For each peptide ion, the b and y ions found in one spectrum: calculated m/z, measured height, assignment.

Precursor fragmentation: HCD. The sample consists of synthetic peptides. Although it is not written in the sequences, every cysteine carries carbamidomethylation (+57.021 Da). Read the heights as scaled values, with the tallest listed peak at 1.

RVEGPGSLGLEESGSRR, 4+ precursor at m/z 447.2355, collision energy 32
[853.453, 0.020] = b9
[691.348, 0.010] = y6
[683.347, 0.190] = b7
[624.321, 0.140] = y12²⁺
[596.315, 0.210] = b6
[595.810, 0.090] = y11²⁺
[562.306, 0.030] = y5
[552.294, 0.160] = y10²⁺
[495.752, 1.000] = y9²⁺
[467.241, 0.120] = y8²⁺
[448.900, 0.010] = y13³⁺
[442.241, 0.330] = b4
[410.699, 0.150] = y7²⁺
[385.219, 0.080] = b3
[346.178, 0.090] = y6²⁺
[342.177, 0.020] = b7²⁺
[281.656, 0.070] = y5²⁺
[256.177, 0.030] = b2
[175.119, 0.070] = y1

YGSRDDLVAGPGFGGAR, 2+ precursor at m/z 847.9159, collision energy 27
[1520.713, 0.100] = b16
[1392.654, 0.040] = b14
[1335.633, 0.050] = b13
[1231.607, 0.120] = y13
[1188.564, 0.040] = b12
[1116.580, 0.300] = y12
[1034.490, 0.140] = b10
[1001.553, 0.840] = y11
[977.469, 0.190] = b9
[906.432, 0.200] = b8
[888.469, 0.240] = y10
[807.363, 0.110] = b7
[789.400, 0.430] = y9
[766.384, 0.030] = y16²⁺
[737.873, 0.090] = y15²⁺
[725.341, 0.030] = b15²⁺
[718.363, 0.290] = y8
[694.279, 1.000] = b6
[661.342, 0.130] = y7
[579.252, 0.390] = b5
[564.289, 0.020] = y6
[507.267, 0.040] = y5
[464.225, 0.120] = b4
[360.199, 0.060] = y4
[303.178, 0.020] = y3
[221.092, 0.020] = b2
[175.119, 0.220] = y1

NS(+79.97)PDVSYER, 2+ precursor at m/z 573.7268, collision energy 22
[865.405, 1.000] = y7
[768.352, 0.100] = y6
[680.229, 0.020] = b6
[653.325, 0.170] = y5
[593.197, 0.180] = b5
[554.257, 0.890] = y4
[494.128, 0.080] = b4
[467.225, 0.170] = y3
[433.206, 0.380] = y7²⁺
[304.162, 0.090] = y2
[282.049, 0.770] = b2
[175.119, 0.070] = y1

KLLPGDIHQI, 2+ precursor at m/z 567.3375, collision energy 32
[1005.573, 0.070] = y9
[892.489, 0.270] = y8
[874.515, 0.180] = b8
[779.405, 1.000] = y7
[737.456, 0.080] = b7
[682.352, 0.070] = y6
[625.330, 0.020] = y5
[624.372, 0.080] = b6
[510.303, 0.110] = y4
[501.790, 0.080] = b9²⁺
[446.748, 0.040] = y8²⁺
[437.761, 0.070] = b8²⁺
[397.219, 0.260] = y3
[390.206, 0.130] = y7²⁺
[355.270, 0.350] = b3
[260.160, 0.080] = y2
[242.186, 0.100] = b2

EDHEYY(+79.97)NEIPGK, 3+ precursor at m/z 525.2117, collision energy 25
[1160.357, 0.110] = b8
[1031.314, 0.040] = b7
[917.271, 0.050] = b6
[674.242, 0.100] = b5
[657.357, 0.110] = y6
[580.682, 0.130] = b8²⁺
[543.314, 0.090] = y5
[516.161, 0.060] = b7²⁺
[511.178, 0.030] = b4
[459.139, 0.040] = b6²⁺
[414.271, 0.190] = y4
[382.136, 0.010] = b3
[329.182, 0.020] = y6²⁺
[301.187, 1.000] = y3
[207.639, 0.010] = y4²⁺
[204.134, 0.100] = y2
[151.097, 0.010] = y3²⁺
[147.113, 0.050] = y1

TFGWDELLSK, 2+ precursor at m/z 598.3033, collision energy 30
[1094.552, 0.040] = y9
[947.483, 1.000] = y8
[890.462, 0.130] = y7
[704.383, 0.200] = y6
[547.779, 0.060] = y9²⁺
[492.224, 0.010] = b4
[460.313, 0.050] = y4
[445.735, 0.010] = y7²⁺
[347.229, 0.090] = y3
[306.145, 0.090] = b3
[249.123, 0.300] = b2
[234.145, 0.100] = y2
[147.113, 0.030] = y1

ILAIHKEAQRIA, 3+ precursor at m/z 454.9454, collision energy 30
[952.532, 0.062] = y8
[815.473, 0.258] = y7
[687.378, 0.247] = y6
[580.849, 0.021] = b10²⁺
[558.336, 0.113] = y5
[533.312, 0.340] = y9²⁺
[487.299, 0.041] = y4
[476.770, 1.000] = y8²⁺
[408.240, 0.082] = y7²⁺
[359.240, 0.021] = y3
[298.213, 0.041] = b3
[227.175, 0.041] = b2

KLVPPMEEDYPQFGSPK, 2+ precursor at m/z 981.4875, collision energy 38
[1427.615, 0.040] = y12
[1296.574, 0.070] = y11
[1202.576, 0.030] = b10
[1167.532, 0.080] = y10
[1039.513, 0.030] = b9
[1038.489, 0.090] = y9
[924.486, 0.050] = b8
[923.462, 0.270] = y8
[811.364, 0.270] = y14²⁺
[762.837, 0.110] = y13²⁺
[760.399, 0.780] = y7
[663.346, 0.050] = y6
[535.287, 0.290] = y5
[438.307, 0.020] = b4
[388.219, 0.170] = y4
[341.255, 0.320] = b3
[331.198, 0.220] = y3
[244.166, 1.000] = y2
[242.186, 0.140] = b2
[147.113, 0.200] = y1

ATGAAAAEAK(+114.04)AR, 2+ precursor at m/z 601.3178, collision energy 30
[1029.544, 0.260] = y10
[972.522, 0.100] = y9
[901.485, 0.680] = y8
[830.448, 1.000] = y7
[759.411, 0.890] = y6
[688.374, 0.550] = y5
[559.331, 0.270] = y4
[515.275, 0.120] = y10²⁺
[514.262, 0.060] = b7
[488.294, 0.140] = y3
[486.765, 0.040] = y9²⁺
[451.246, 0.080] = y8²⁺
[443.225, 0.170] = b6
[415.728, 0.070] = y7²⁺
[372.188, 0.210] = b5
[301.151, 0.310] = b4
[246.156, 0.070] = y2
[230.114, 0.130] = b3
[175.119, 0.050] = y1
[173.092, 0.130] = b2